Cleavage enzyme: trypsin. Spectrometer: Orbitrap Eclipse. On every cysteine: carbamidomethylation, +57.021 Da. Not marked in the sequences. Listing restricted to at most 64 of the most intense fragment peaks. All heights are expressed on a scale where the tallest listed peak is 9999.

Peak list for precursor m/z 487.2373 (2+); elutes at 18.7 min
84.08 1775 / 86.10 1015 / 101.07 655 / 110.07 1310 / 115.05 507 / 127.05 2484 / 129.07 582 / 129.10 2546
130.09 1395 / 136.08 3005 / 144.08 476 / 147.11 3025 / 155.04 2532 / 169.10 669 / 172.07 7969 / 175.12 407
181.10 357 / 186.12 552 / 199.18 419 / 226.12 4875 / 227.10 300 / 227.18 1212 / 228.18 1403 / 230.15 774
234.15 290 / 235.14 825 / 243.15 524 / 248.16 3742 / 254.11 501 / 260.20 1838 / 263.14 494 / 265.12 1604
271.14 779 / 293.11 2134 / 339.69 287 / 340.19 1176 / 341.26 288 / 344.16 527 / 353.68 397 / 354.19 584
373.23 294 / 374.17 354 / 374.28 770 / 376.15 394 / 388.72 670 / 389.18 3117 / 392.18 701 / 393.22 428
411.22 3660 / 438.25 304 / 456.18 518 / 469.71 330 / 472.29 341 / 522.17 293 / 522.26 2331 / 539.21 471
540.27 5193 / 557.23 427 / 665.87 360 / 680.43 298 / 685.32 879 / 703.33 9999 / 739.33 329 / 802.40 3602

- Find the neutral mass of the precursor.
  The m/z less the proton mass (1.00728), all multiplied by 2, is 972.460 Da.

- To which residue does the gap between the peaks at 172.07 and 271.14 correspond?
  Taking the difference yields 99.07, in agreement with valine (V), residue mass 99.07.

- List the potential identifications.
  GNVYEYTK (prob. 99%)

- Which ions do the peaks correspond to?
  - 84.08: imm K-NH3
- 129.10: y1-H2O
- 130.09: y1-NH3
- 136.08: imm Y
- 144.08: a2
- 147.11: y1
- 155.04: b2-NH3
- 172.07: b2
- 230.15: y2-H2O
- 235.14: VY-CO internal
- 243.15: a3
- 248.16: y2
- 254.11: b3-NH3
- 263.14: VY internal
- 265.12: YT internal
- 271.14: b3
- 293.11: YE internal
- 374.17: VYE-H2O internal
- 392.18: VYE internal
- 393.22: y3-H2O
- 411.22: y3
- 456.18: YEY internal
- 522.26: y4-H2O
- 540.27: y4
- 557.23: YEYT internal
- 685.32: y5-H2O
- 703.33: y5
- 802.40: y6